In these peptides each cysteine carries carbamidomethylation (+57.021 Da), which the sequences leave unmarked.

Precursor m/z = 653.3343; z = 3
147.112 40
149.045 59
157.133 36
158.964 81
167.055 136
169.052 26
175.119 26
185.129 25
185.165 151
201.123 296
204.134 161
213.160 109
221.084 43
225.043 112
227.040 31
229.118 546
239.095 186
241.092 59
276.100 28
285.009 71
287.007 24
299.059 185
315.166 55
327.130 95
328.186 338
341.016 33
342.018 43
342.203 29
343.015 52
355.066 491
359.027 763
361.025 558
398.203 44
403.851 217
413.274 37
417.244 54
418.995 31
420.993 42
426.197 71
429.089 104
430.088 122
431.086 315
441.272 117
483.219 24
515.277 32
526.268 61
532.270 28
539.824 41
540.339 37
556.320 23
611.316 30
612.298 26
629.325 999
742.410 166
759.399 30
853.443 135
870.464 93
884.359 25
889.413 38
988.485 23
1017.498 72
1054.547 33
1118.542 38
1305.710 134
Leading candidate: VEVIVDGQTM[+15.9949]QLPDNVGK
Confidence: very high, 99%
Alternative assignments: n/a
Elemental formula: C83H140N22O30S | Intensity explained: 43% | Backbone bonds with an ion: 13 of 17 | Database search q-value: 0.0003 | From protein: Uncharacterized protein (NVIE_028510, A0A060HPQ8) | Taxon: Nitrososphaera viennensis | Residues whose order the peaks leave open: V1-E2, D6-Q8, N15-V16
Annotation: [(147.112, "y1"), (201.123, "a2"), (204.134, "y2"), (229.118, "b2"), (315.166, "y6^2"), (327.130, "PDN internal"), (328.186, "b3"), (342.203, "EVI internal"), (413.274, "a4"), (417.244, "y4"), (426.197, "PDNV internal"), (441.272, "b4"), (483.219, "PDNVG internal"), (532.270, "y5"), (540.339, "b5"), (611.316, "y6-H2O"), (612.298, "y6-NH3"), (629.325, "y6"), (742.410, "y7"), (853.443, "y8-NH3"), (870.464, "y8"), (1017.498, "y9"), (1054.547, "y10-CH4SO"), (1118.542, "y10")]

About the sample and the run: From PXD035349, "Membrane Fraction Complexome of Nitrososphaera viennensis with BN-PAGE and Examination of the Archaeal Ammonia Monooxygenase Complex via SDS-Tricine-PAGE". Taxon: Nitrososphaera viennensis EN76. Sample details: strain: EN76; material: membrane fraction; medium: freshwater medium with ammonium chloride and pyruvate; setting: continuous bioreactor culture; extract: n-dodecyl-beta-D-maltoside solubilised membrane proteins, gel bands. Digestion: trypsin. Which instrument? Q Exactive HF. The software merged each recognised isotope cluster into one peak at charge 1.